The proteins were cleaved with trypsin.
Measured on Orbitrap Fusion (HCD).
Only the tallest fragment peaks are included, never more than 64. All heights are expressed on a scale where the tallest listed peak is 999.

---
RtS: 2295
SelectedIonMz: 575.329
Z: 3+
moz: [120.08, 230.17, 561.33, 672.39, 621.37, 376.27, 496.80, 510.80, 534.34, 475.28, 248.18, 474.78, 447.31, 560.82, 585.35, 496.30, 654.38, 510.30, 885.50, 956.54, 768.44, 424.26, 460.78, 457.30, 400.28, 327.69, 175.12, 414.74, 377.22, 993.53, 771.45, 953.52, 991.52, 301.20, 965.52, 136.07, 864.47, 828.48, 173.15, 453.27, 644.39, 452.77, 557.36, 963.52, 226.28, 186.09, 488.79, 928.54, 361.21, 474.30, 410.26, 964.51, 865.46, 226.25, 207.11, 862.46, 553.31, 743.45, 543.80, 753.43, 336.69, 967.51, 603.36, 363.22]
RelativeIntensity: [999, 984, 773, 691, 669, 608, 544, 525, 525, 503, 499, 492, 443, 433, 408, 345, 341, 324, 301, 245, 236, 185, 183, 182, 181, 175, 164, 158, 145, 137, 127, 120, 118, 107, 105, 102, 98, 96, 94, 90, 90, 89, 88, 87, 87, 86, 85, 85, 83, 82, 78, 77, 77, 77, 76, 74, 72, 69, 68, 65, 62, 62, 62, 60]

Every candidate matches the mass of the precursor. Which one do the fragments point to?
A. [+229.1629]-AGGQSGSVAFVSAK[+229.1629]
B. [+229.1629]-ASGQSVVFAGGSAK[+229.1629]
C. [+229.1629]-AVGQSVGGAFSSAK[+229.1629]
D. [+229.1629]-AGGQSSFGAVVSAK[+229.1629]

C. b and y ions with a match: 4 for A, 4 for B, 15 for C and 4 for D.

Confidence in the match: almost certain
Peak identities:
- y1, 376.27
- y2, 447.31
- y3, 534.34
- y4, 621.37
- y5, 768.44
- y8, 953.52
- b1, 301.20
- b2, 400.28
- b3, 457.30
- b4, 585.35
- b5, 672.39
- b6, 771.45
- b7, 828.48
- b8, 885.50
- b9, 956.54
- y4-H2O, 603.36
- b5-H2O, 654.38
- a4, 557.36
- a5, 644.39
- a9, 928.54
- internal GQ, 186.09
- imm F, 120.08
- intact tag, 230.17